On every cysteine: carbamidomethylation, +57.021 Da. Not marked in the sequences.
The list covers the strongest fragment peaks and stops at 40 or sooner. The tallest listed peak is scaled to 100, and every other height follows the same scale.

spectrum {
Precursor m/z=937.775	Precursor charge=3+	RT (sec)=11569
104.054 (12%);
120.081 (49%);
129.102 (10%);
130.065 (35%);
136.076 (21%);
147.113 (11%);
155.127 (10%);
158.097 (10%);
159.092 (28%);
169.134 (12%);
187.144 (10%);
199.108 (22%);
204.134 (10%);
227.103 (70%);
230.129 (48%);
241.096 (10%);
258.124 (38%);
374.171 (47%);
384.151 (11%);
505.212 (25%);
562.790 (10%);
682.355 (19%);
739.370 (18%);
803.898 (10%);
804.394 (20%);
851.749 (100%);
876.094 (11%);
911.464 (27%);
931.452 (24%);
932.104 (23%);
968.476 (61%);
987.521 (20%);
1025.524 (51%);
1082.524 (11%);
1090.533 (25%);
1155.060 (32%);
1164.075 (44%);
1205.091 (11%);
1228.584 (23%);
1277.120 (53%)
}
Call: WAPEFMIDTLENPAAHTFTYTGLGK at M+1 [fairly confident, 90%]
Mods: none
Molecular formula: C130H188N30O38S
Bond coverage: 12 of 24
Source protein: Mediator of RNA polymerase II transcription subunit 12 (MED12, Q93074)
Residues: 1017-1041
Neutral mass: 2810.303 Da (M+1 peak)
Order not fixed by the main ion series: W1-A2, M6-I7, D8-L10, P13-A15, T17-L23
Peak labels:
104.054 → imm(M)
120.081 → imm(F)
129.102 → y(1)-H2O
136.076 → imm(Y)
147.113 → y(1)
159.092 → imm(W)
199.108 → internal PE-CO
204.134 → y(2)
227.103 → internal PE
230.129 → a(2)
258.124 → b(2)
374.171 → internal PEF
505.212 → internal PEFM
562.790 → y(10)(2+)
682.355 → y(13)(2+)
739.370 → y(14)(2+)
803.898 → y(15)(2+)
804.394 → y(15)(2+) iso1
851.749 → y(23)(3+)
931.452 → precursor-H2O(3+)
968.476 → y(18)(2+)
987.521 → y(9)
1090.533 → y(20)(2+)
1155.060 → y(21)-H2O(2+)
1164.075 → y(21)(2+)
1228.584 → y(22)(2+)
1277.120 → y(23)(2+)

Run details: The sample derives from Homo sapiens. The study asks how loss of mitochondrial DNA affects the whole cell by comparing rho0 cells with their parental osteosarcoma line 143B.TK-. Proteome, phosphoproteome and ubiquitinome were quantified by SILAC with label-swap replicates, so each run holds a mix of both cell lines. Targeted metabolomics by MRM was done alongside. Sample conditions: material: cells; strain: 143B.TK- and its rho0 derivative (mixed); method: SILAC labelling, Q Exactive; silac mix: rho0 cells versus parental 143B.TK- cells. Proteins were digested with trypsin. Fragmentation | HCD.